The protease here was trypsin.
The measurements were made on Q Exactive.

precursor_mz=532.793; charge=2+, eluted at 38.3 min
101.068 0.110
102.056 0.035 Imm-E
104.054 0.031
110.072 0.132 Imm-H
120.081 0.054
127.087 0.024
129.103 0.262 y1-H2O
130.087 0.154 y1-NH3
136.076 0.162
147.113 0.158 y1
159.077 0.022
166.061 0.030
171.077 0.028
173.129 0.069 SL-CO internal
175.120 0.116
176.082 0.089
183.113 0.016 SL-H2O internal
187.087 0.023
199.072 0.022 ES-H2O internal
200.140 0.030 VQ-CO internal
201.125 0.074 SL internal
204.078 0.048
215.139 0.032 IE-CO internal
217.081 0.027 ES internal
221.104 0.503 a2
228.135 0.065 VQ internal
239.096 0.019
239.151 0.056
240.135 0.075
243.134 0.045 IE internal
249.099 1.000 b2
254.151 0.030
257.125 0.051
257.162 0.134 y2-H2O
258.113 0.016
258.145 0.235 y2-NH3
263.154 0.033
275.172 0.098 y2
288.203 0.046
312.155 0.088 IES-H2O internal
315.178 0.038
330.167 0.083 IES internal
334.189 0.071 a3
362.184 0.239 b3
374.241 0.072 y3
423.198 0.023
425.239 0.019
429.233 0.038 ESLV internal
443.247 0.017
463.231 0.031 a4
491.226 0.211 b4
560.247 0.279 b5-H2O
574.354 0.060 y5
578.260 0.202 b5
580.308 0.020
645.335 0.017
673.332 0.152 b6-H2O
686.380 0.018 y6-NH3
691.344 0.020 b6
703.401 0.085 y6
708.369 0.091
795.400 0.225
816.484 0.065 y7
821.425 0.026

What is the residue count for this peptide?
9 residues long.

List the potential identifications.
#1 (-17.03)-QHIESLVQK 99%

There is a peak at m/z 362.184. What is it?
m/z 362.184 is assigned as b3, that is, the first 3 residues (QHI), charge 1+.

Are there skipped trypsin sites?
There are none.